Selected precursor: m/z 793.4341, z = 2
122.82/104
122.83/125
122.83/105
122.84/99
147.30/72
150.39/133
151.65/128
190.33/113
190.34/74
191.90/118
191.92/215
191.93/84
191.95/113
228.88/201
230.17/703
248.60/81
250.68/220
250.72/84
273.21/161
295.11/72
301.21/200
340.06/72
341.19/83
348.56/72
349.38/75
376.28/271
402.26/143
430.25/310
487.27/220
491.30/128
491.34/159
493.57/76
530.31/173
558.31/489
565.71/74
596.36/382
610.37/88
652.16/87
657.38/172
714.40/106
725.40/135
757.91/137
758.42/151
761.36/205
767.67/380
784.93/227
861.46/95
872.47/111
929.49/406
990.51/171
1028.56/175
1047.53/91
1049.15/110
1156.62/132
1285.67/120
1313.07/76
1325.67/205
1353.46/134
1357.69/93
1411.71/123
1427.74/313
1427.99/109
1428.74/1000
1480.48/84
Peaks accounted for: 376.28 y1 +K[TMT6plex]; 596.36 y3 +GY; 725.40 y4 +E; 872.47 y5 +F; 929.49 y6 +G; 1028.56 y7 +V; 1156.62 y8 +Q; 1285.67 y9 +E; 301.21 b1 +[TMT6plex]-A; 430.25 b2 +E; 558.31 b3 +Q; 657.38 b4 +V; 714.40 b5 +G; 861.46 b6 +F; 990.51 b7 +E; 1047.53 b8 +G; 273.21 a1; 402.26 a2; 530.31 a3; 784.93 precursor-NH3++; 230.17 tag ion
Peptide candidates:
1) [TMT6plex]-AEQVGFEGYK[TMT6plex] | confident
Elemental formula: C67[13C]8H114N14[15N]2O21
Mass error: -1.1 ppm
Intensity explained: 43%
Backbone bonds with an ion: 9 of 9
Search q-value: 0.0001
Residues whose order the peaks leave open: none

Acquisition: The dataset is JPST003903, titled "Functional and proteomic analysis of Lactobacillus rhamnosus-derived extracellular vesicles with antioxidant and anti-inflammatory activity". Sample species: Lacticaseibacillus rhamnosus. The digest was prepared with trypsin. Peptides were fragmented with HCD.